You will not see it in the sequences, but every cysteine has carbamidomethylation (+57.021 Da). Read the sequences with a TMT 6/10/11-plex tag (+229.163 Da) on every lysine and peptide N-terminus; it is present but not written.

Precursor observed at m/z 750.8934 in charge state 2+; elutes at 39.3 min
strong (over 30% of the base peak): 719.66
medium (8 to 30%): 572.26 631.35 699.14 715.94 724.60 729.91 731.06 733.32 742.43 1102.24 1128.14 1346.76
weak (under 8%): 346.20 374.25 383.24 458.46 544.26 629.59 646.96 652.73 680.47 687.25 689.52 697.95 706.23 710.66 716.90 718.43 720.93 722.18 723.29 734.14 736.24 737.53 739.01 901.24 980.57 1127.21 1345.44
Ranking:
- GSP[+15.9949]GGPGAAGFPGAR | 20%
- GSPGGP[+15.9949]GAAGFPGAR | 5%
These differ only in where the modification sits.
Precursor neutral mass: 1499.772 Da
Peak assignments (best match): 374.25 = b2; 544.26 = b4; 383.24 = y4-NH3; 680.47 = b6-H2O; 737.53 = b7-H2O; 346.20 = a2

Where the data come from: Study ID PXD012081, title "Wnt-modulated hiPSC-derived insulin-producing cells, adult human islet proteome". The sample comes from Homo sapiens. Sample details: run type: fraction series; material: hiPSC-derived pancreatic endocrine cells and adult pancreatic islets (mixed in TMT pool); extract: basic pH reversed-phase peptide fraction. Digestion enzyme: trypsin. Run on Orbitrap Fusion, fragmented with CID. Fragments were measured at unit resolution, so match them within 0.5 m/z.